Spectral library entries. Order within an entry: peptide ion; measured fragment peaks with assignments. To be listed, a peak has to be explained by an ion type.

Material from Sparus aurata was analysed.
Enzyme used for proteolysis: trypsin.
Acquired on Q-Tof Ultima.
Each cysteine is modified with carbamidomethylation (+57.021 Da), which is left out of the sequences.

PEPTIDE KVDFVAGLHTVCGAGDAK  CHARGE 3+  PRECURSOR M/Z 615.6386
129.11(306) (y1-H2O)
200.14(215) (y2-H2O)
201.13(143) (y2-NH3)
218.15(1000) (y2)
228.14(174) (internal VAG)
244.09(323) (internal AGD)
289.09(341) (internal CGA)
301.12(209) (internal GAGD)
308.17(277) (internal GLH)
315.14(139) (internal AGDA)
325.18(185) (b3-H2O)
326.17(293) (b3-NH3)
333.18(220) (y3)
362.17(792) (internal VDF)
379.21(260) (internal AGLH)
390.19(467) (y4)
473.24(159) (b4-NH3)
499.21(159) (y10-H2O^2)
518.26(635) (y6)
571.32(208) (b5-H2O)
589.33(185) (b5)
661.27(269) (y7-NH3)
678.29(979) (y7)
717.39(234) (b7)
777.37(744) (y8)
802.48(238) (a8)
830.48(430) (b8)
841.42(185) (b17-NH3^2)
860.40(182) (y9-H2O)
878.40(693) (y9)
967.52(300) (b9)
997.47(242) (y10-H2O)
1015.48(302) (y10)
1149.62(145) (b11-H2O)
1185.58(167) (y12)
1256.61(181) (y13)
Chance of being right: 99%